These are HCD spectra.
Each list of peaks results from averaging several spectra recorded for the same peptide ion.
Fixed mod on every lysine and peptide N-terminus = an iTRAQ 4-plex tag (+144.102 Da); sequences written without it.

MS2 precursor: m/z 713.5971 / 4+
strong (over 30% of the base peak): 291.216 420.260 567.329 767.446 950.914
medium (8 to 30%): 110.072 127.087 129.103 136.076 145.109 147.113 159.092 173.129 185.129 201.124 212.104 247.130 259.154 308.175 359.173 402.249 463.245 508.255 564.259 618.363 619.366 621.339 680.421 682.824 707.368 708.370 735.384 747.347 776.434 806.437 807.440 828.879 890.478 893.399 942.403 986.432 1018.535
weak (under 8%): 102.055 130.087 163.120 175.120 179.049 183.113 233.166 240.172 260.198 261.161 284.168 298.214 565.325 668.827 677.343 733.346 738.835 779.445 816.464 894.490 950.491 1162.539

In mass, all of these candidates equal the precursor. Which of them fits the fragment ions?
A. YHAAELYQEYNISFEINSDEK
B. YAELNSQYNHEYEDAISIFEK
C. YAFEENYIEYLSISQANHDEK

The answer is YAELNSQYNHEYEDAISIFEK, option B. Matched b and y ions: 3 for A, 15 for B and 3 for C.

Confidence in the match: 0.99
Marked peaks: 567.329 -> y3, 291.216 -> y1, 950.914 -> b14^2, 420.260 -> y2, 767.446 -> y5, 747.347 -> b11^2, 173.129 -> internal-IS-CO, 508.255 -> b3, 136.076 -> imm. Y, 402.249 -> y2-H2O, 986.432 -> b15^2, 145.109 -> tag ion, 110.072 -> imm. H, 621.339 -> b4, 828.879 -> b12^2, 201.124 -> internal-IS, 682.824 -> b10^2, 942.403 -> b14-NH3^2, 735.384 -> b5, 893.399 -> b13^2, 185.129 -> internal-AI, 308.175 -> b1, 233.166 -> internal-IF-CO, 183.113 -> internal-IS-H2O, 738.835 -> b11-NH3^2, 102.055 -> imm. E, 284.168 -> y3^2, 261.161 -> internal-IF